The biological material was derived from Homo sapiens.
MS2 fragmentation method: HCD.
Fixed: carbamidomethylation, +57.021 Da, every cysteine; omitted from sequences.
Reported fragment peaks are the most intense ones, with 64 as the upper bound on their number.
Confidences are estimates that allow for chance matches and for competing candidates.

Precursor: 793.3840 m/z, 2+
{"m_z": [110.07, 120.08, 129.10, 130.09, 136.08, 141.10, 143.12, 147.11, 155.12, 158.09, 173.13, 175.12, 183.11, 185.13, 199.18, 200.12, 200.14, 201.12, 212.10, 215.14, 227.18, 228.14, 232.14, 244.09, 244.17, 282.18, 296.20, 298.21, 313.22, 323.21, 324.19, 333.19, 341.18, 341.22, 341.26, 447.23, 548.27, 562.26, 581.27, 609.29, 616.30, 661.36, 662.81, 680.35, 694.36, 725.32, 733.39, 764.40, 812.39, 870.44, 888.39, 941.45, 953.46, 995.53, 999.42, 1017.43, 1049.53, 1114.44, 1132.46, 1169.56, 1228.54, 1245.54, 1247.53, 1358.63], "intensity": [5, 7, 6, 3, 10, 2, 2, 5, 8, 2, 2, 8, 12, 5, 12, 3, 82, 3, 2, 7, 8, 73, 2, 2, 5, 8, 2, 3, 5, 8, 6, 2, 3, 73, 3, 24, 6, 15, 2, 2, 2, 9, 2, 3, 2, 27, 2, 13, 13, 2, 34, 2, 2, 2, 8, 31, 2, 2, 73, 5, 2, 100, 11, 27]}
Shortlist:
1) NLIIDEYYDNTGR, probability 99%
Mods: none
Molecular formula: C69H104N18O25
Monoisotopic mass: 1584.7420 Da
Error: +7.2 ppm
Intensity explained: 77%
From protein: Protein-glutamine gamma-glutamyltransferase 5 (TGM5, O43548)
Location: 311-323
Organism: Homo sapiens
Neutral mass: 1584.753 Da
Stretches of unproven order: N1-L2
Fragment matches: immonium Y 136.08; y1-NH3 158.09; y1 175.12; internal LI-CO 199.18; a2 200.14; internal LI 227.18; b2 228.14; y2 232.14; a3 313.22; b3-H2O 323.21; b3-NH3 324.19; y3 333.19; b3 341.22; y4 447.23; y5 562.26; y6 725.32; y7 888.39; y8-H2O 999.42; y8 1017.43; y9-H2O 1114.44; y9 1132.46; y10 1245.54; y11 1358.63